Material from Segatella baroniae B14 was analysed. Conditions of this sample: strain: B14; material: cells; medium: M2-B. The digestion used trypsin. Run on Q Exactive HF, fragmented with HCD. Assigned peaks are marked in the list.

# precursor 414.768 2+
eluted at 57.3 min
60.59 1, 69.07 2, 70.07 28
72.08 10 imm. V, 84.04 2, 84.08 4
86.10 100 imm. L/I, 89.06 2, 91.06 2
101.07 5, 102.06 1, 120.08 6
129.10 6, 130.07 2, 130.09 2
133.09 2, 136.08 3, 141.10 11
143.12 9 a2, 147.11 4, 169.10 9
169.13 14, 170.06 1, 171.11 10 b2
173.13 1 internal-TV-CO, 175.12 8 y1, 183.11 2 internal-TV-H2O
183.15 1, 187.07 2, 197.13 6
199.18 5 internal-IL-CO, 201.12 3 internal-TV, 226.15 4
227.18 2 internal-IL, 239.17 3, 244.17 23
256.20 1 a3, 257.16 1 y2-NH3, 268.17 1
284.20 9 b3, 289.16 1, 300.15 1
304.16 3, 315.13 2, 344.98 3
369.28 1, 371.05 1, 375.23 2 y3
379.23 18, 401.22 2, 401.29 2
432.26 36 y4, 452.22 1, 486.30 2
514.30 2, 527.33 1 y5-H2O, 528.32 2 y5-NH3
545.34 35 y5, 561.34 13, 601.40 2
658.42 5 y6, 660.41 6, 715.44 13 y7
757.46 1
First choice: LGILGTVR
Probability correct: 0.98
Mods: none
Molecular formula: C37H69N11O10
Backbone bonds with an ion: 6 of 7
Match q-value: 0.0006
Protein match: Cysteine desulfurase (PBR_0005, D8DXH5)
Position in protein: 371-378
Species: Segatella baroniae
Neutral mass: 827.521 Da